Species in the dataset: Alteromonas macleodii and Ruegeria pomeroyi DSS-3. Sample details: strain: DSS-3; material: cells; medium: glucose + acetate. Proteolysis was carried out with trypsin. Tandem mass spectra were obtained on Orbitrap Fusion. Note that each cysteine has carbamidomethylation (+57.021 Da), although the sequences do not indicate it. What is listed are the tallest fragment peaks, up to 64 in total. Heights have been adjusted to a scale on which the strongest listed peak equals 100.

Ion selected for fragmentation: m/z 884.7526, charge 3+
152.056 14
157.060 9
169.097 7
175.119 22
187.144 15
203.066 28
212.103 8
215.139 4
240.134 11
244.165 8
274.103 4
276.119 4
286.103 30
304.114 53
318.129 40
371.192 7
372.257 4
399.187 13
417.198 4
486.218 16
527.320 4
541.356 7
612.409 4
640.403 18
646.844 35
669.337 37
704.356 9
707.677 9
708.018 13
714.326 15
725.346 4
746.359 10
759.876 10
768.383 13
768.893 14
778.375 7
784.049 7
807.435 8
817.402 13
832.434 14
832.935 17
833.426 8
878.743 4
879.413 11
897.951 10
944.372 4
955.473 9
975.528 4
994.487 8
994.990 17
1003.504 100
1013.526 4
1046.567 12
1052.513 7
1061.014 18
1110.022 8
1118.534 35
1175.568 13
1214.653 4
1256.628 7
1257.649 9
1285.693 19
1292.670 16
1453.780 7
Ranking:
1) SDTIDDPNMKQDGGGHQVSEPLRR (confidence 0.99)
Chemical formula: C107H174N36O41S
Calculated mass: 2651.2358 Da
Error: +0.1 ppm
Intensity explained: 59%
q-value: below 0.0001
Neutral mass: 2651.236 Da
Assignments:
ion	m/z
y1	175.12
int TI-CO	187.14
b2	203.07
int PN	212.10
int TI	215.14
a3	276.12
b3-H2O	286.10
b3	304.11
b4-H2O	399.19
b4	417.20
y4	541.36
y12(2+)	646.84
y13(2+)	704.36
int PNMKQD	714.33
y14-NH3(2+)	759.88
y14(2+)	768.38
y22(3+)	817.40
y15(2+)	832.43
y15(2+) 13C	832.94
p-H2O(3+)	878.74
y16(2+)	897.95
y18-H2O(2+)	994.49
y18-NH3(2+)	994.99
y18(2+)	1003.50
y19(2+)	1061.01
y20-NH3(2+)	1110.02
y20(2+)	1118.53
y12	1292.67